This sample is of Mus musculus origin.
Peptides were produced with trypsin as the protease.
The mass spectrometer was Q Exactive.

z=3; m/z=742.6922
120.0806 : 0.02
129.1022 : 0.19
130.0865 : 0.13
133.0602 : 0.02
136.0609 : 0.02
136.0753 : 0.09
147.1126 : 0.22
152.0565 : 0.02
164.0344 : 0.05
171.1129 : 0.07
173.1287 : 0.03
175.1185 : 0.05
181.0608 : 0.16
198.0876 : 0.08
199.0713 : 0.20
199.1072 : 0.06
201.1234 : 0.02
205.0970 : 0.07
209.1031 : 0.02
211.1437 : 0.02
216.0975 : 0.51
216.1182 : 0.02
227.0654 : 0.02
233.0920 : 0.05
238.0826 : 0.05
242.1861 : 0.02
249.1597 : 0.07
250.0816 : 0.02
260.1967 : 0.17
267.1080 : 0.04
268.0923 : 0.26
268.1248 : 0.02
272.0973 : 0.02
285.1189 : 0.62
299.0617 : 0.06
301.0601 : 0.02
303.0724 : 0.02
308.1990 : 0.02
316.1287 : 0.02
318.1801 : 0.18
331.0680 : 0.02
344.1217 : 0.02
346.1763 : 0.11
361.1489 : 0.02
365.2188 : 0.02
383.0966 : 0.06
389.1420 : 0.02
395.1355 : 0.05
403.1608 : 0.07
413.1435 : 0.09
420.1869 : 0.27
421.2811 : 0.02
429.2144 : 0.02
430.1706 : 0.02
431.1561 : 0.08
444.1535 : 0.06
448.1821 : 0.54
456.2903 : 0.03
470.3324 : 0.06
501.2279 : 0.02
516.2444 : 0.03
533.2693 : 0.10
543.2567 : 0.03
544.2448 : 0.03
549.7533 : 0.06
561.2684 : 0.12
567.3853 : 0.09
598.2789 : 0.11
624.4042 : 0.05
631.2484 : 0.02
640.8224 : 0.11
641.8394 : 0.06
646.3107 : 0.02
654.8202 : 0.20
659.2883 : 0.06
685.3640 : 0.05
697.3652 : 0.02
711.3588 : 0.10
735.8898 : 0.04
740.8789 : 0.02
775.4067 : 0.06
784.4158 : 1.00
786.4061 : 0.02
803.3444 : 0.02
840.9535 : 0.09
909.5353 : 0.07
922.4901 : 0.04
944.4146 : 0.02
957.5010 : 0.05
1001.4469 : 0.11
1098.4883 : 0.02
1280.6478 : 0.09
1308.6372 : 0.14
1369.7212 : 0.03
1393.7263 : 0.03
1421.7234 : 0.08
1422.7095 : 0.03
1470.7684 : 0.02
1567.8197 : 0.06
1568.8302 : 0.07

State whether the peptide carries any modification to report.
Yes: phosphorylation on S3 and carbamidomethylation on C10.

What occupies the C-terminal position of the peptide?
Lysine (K)

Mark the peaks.
129.1022 is y1-H2O, 130.0865 is y1-NH3, 136.0753 is imm(Y), 147.1126 is y1, 171.1129 is int. PT-CO, 198.0876 is b2-H2O, 199.0713 is b2-NH3, 199.1072 is int. PT, 211.1437 is int. IP, 216.0975 is b2, 242.1861 is y2-H2O, 260.1967 is y2, 285.1189 is b3-H3PO4, 303.0724 is int. S(+79.97)Y-CO, 331.0680 is int. S(+79.97)Y, 365.2188 is int. GPPL, 383.0966 is b3, 421.2811 is int. PPLI, 444.1535 is int. S(+79.97)YI, 448.1821 is b4-H3PO4, 470.3324 is y4, 561.2684 is b5-H3PO4, 567.3853 is y5, 624.4042 is y6, 659.2883 is int. PTSGC(+57.02)R, 685.3640 is y13²⁺, 735.8898 is y14²⁺, 775.4067 is y15-H2O²⁺, 784.4158 is y15²⁺, 840.9535 is y16²⁺, 909.5353 is y9, 922.4901 is y17²⁺, 1369.7212 is y13, 1470.7684 is y14, 1567.8197 is y15, 1568.8302 is y15 13C

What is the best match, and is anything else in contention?
SQS(+79.97)YIPTSGC(+57.02)RPSTGPPLIK
Estimated confidence: 0.98
Not ruled out: none

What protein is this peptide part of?
Pleckstrin homology domain-containing family A member 2 (Plekha2, Q9ERS5), residues 182 to 201.

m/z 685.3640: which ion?
The peak at m/z 685.3640 is the ion y13²⁺, which here means the last 13 residues (SGCRPSTGPPLIK), charge 2+.

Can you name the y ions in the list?
y1, y2, y4, y5, y6, y9, y13, y14, y15, y16 and y17.

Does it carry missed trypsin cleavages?
Missed cleavages: none.